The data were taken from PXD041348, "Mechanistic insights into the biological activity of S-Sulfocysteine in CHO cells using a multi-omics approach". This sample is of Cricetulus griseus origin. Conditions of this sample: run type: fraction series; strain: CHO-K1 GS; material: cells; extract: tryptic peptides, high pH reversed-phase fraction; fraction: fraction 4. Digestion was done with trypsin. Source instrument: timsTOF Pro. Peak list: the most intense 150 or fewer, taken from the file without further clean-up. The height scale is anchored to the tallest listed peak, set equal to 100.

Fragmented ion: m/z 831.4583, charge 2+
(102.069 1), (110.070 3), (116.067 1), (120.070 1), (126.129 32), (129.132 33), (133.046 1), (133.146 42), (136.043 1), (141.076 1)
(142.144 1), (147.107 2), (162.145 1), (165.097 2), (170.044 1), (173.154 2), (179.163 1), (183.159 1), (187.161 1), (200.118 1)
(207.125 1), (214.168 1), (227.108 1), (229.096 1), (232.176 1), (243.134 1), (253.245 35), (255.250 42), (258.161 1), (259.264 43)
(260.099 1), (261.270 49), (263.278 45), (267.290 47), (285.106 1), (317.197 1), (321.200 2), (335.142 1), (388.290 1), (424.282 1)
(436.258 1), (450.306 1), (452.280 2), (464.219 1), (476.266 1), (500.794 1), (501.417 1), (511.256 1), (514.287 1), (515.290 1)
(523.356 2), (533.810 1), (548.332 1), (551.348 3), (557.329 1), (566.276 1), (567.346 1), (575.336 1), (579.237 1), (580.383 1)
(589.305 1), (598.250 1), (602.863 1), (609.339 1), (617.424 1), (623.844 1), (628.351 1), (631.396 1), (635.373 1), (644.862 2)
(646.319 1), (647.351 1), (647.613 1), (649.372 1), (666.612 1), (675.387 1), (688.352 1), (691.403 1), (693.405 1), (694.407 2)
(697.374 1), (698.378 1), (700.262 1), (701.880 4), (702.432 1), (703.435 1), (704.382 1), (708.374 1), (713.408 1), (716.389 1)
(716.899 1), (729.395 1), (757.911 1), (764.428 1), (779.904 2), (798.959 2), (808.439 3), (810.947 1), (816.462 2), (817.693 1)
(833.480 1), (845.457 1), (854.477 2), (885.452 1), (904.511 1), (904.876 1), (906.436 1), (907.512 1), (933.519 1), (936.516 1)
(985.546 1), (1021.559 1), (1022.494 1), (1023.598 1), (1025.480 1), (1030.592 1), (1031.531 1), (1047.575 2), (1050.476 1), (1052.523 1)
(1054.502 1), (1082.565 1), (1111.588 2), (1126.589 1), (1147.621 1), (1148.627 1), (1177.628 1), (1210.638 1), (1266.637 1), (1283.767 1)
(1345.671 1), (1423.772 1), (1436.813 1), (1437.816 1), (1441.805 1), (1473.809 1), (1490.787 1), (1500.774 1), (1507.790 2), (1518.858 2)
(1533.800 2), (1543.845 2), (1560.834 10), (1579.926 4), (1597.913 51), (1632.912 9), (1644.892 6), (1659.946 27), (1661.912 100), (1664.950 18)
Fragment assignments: [(694.407, "y3"), (808.439, "y4"), (907.512, "y5"), (1111.588, "y7"), (1210.638, "y8"), (452.280, "b1"), (551.348, "b2"), (698.378, "b3"), (854.477, "b5"), (548.332, "y2-18"), (1047.575, "y7-64"), (691.403, "b4-64"), (904.511, "b6-64"), (424.282, "a1"), (523.356, "a2"), (1661.912, "precursor"), (126.129, "tag reporter"), (129.132, "tag reporter"), (133.146, "tag reporter")]
Ranked matches:
* (tmtpro)-FVM(ox)GVNQDK(tmtpro), probability 45%
Neutral mass: 1660.902 Da